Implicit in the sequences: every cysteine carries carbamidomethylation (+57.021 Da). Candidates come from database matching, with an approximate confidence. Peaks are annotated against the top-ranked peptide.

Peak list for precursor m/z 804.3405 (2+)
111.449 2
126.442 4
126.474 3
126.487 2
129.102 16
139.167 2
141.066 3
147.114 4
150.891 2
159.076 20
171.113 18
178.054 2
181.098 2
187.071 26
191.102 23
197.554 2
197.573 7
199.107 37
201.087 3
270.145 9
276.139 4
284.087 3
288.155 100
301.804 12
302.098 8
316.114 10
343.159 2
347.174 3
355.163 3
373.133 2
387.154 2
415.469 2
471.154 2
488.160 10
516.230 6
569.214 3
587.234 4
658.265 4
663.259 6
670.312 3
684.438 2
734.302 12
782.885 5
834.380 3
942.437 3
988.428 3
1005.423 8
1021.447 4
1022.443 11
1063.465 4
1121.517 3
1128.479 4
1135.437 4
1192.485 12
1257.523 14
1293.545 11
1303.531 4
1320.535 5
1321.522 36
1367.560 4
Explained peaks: 191.102 [y2+], 288.155 [y3+], 1021.447 [y9+], 187.071 [b2+], 316.114 [b3+], 373.133 [b4+], 488.160 [b5+], 587.234 [b6+], 658.265 [b7+], 1320.535 [b12+], 270.145 [y3-H2O+], 569.214 [b6-H2O+], 159.076 [a2+], 171.113 [internal VA], 181.098 [internal PT-H2O], 199.107 [internal PT], 201.087 [internal AE], 276.139 [internal M[+15.9949]K], 284.087 [internal EGD-H2O], 302.098 [internal EGD], 343.159 [internal GDVA], 347.174 [internal AM[+15.9949]K], 516.230 [internal KEEE]
Plausible peptides:
- DAEGDVAM[+15.9949]KEEEPTA [99%]
Chemical formula: C64H102N16O30S; Share of listed intensity explained: 58%; Bonds covered: 8 of 14; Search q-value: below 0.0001; From protein: SAM-dependent MTase RsmB/NOP-type domain-containing protein (SMACR_01688, A0A8S9A375); Organism: Sordaria macrospora; Observed mass: 1606.666 Da

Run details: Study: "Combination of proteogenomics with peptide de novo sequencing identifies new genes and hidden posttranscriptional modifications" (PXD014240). Sample source (organism): Sordaria macrospora. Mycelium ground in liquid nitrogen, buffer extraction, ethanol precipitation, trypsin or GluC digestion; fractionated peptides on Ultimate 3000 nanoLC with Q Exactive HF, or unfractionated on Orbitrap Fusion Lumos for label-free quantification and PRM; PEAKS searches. The sample: strain: R19027 (wild type); genotype: wild type; genome: PRJNA391581; material: mycelium; time: 7 days; medium: BMM liquid medium; method: trypsin digestion, pH 8. The digest was prepared with trypsin.